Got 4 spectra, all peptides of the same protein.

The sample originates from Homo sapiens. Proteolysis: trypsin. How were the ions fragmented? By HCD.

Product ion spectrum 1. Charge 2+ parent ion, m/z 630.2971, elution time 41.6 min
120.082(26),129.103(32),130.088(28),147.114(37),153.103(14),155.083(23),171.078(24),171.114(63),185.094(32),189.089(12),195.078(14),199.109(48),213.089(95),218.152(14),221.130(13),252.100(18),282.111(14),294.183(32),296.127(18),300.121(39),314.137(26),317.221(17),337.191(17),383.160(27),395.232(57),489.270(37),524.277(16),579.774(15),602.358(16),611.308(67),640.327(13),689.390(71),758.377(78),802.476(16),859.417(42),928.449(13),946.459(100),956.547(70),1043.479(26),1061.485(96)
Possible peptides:
1. TPDSTFSETFK (secure, 99%)
Fragment annotation:
946.459,y8+
1061.485,y9+
213.089,int(PD)
758.377,y6+
611.308,y5+
171.114,a2+
395.232,y3+
199.109,b2+
300.121,int(PDS)
147.114,y1+
294.183,y2+
185.094,int(PD-CO)
129.103,y1-H2O+
130.088,y1-NH3+
383.160,b4-H2O+
1043.479,y9-H2O+
120.082,imm(F)
314.137,b3+
171.078,int(ST-H2O)
296.127,b3-H2O+
524.277,y4+
579.774,y10++
282.111,int(PDS-H2O)
928.449,y8-H2O+
189.089,int(ST)

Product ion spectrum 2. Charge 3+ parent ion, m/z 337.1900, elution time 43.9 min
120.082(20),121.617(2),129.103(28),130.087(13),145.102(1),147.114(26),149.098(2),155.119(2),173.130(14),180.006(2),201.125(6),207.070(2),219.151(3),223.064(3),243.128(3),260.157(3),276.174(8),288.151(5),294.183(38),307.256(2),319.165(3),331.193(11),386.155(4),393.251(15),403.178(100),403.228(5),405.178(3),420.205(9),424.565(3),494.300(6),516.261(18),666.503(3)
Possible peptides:
1. RMDITVFK (secure, 99%)
Fragment annotation:
403.178,b3+
294.183,y2+
129.103,y1-H2O+
147.114,y1+
120.082,imm(F)
516.261,b4+
393.251,y3+
173.130,int(TV-CO)
130.087,y1-NH3+
276.174,y2-H2O+
494.300,y4+
201.125,int(TV)
288.151,b2+
386.155,b3-NH3+
260.157,a2+

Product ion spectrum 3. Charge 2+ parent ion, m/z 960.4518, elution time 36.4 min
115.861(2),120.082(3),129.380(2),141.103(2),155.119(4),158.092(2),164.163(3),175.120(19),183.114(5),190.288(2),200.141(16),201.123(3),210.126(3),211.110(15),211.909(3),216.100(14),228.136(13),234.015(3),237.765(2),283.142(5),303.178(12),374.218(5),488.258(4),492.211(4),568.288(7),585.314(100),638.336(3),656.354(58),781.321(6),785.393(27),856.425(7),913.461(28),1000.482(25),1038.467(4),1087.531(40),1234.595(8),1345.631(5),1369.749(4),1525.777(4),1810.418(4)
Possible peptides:
1. NLNTDQFSSGAQ(+0.98)APNAQR (secure, 99%)
Fragment annotation:
585.314,y5+
656.354,y6+
1087.531,y11+
913.461,y9+
785.393,y7+
1000.482,y10+
175.120,y1+
200.141,a2+
211.110,b2-NH3+
216.100,int(NT)
228.136,b2+
303.178,y2+
1234.595,y12+
568.288,y5-NH3+
856.425,y8+
283.142,int(APN)
374.218,y3+
1345.631,y13-NH3+
488.258,y4+
492.211,int(TDQF)
120.082,imm(F)
210.126,b2-H2O+
158.092,y1-NH3+

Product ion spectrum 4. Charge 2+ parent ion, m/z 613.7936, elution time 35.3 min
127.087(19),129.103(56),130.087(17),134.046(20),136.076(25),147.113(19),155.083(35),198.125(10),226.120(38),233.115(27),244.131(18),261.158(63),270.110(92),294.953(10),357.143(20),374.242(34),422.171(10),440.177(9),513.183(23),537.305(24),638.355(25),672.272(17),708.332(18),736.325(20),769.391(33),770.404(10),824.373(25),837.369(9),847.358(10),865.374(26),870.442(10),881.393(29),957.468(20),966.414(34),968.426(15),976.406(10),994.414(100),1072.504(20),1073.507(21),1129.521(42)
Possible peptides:
1. PGDSTMTYLNK (secure, 99%)
Fragment annotation:
270.110,b3+
261.158,y2+
129.103,y1-H2O+
1129.521,y10+
155.083,b2+
374.242,y3+
769.391,y6+
136.076,imm(Y)
638.355,y5+
537.305,y4+
1073.507,y9+ 13C
957.468,y8+
1072.504,y9+
357.143,b4+
147.113,y1+
127.087,a2+
244.131,y2-NH3+
130.087,y1-NH3+
672.272,b7-H2O+
870.442,y7+
440.177,b5-H2O+

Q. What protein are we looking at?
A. Grainyhead-like protein 1 homolog (GRHL1, Q9NZI5).

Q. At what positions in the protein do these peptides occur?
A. NLNTDQFSSGAQAPNAQR (189-206), TPDSTFSETFK (208-218), PGDSTMTYLNK (266-276), RMDITVFK (454-461).

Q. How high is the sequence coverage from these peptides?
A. covered=48; length=618 residues; coverage=8%